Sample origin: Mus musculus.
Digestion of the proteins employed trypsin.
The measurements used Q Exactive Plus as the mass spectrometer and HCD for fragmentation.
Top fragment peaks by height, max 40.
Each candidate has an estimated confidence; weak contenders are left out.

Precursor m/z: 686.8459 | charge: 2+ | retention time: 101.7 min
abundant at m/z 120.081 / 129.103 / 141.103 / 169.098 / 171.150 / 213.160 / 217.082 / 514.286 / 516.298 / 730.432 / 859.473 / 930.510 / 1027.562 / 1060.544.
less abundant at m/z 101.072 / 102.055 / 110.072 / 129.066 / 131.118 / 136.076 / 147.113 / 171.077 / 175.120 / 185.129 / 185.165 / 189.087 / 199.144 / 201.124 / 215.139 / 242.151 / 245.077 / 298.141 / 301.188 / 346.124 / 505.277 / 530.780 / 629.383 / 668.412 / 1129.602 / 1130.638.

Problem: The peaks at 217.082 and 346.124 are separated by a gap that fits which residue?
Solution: Difference 129.042, in line with glutamate (E) (residue mass 129.043).

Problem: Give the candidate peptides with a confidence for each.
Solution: TDEPAETLPLMR
Chance of being right: 0.99

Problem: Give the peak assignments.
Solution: imm E = 102.055; int(PA-CO) = 141.103; int(PA) = 169.098; y1 = 175.120; a2 = 189.087; int(TL) = 215.139; b2 = 217.082; int(DE) = 245.077; int(EPA) = 298.141; b3 = 346.124; y9-H2O++ = 505.277; y9++ = 514.286; y4 = 516.298; y5 = 629.383; y6 = 730.432; y7 = 859.473; y8 = 930.510; y9 = 1027.562

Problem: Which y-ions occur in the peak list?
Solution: y1, y4, y5, y6, y7, y8 and y9.

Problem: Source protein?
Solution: E3 ubiquitin-protein ligase RAD18 (Rad18, Q9QXK2), residues 399 to 410.